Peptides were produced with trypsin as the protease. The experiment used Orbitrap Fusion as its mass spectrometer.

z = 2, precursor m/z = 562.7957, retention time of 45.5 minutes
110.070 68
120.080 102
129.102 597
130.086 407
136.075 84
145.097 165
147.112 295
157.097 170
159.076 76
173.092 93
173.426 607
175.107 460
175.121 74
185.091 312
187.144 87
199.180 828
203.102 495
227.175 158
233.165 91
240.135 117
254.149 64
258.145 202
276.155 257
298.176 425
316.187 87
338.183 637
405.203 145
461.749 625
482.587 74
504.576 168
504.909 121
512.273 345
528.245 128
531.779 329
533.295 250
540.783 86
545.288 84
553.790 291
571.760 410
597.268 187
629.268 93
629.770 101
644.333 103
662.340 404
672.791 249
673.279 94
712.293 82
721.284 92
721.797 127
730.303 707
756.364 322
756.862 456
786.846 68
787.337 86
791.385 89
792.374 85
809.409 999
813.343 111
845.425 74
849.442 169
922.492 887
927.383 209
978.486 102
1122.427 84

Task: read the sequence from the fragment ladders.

For the precursor at m/z 562.7957 in charge state 2+, the neutral mass is 1123.577 Da.

y series | from C-terminus | start H2O + H+ (19.018):
y1 147.112: +128.094 = K
y2 276.155: +129.043 = E
y3 405.203: +129.048 = E
y4 533.295: +128.092 = K
y5 662.340: +129.045 = E
y6 809.409: +147.069 = F
y7 922.492: +113.083 = L/I
Step from the last y ion to MH+: 202.09 = a gap consistent with A + M, or C + V, or T + T

We read the b series from the N-terminus, starting from a proton (1.007):
b2 203.102: +202.095 = a gap consistent with A + M, or C + V, or T + T
b3 316.187: +113.085 = L/I
b 849.442: +533.255 = residues left unassigned
b 978.486: +129.044 = E
Remaining mass between the last b ion and MH+ - H2O: 128.09 = K

From these steps alone: (202.095 Da)LFEKEEK. L = Leu or Ile.

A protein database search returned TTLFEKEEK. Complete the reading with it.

TT accounts for the 202.095 gap (calc. 202.095).
The whole peptide comes to 1123.576 Da, against 1123.577 measured.

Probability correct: 99%
Assignments:
mz,ion
147.11,y1
276.16,y2
405.20,y3
533.30,y4
662.34,y5
809.41,y6
922.49,y7
461.75,y7 2+
512.27,y8 2+
203.10,b2
316.19,b3
849.44,b7
978.49,b8
129.10,y1-H2O
130.09,y1-NH3
258.15,y2-H2O
644.33,y5-H2O
791.39,y6-H2O
792.37,y6-NH3
185.09,b2-H2O
298.18,b3-H2O
175.11,a2
553.79,precursor-H2O 2+
120.08,imm. F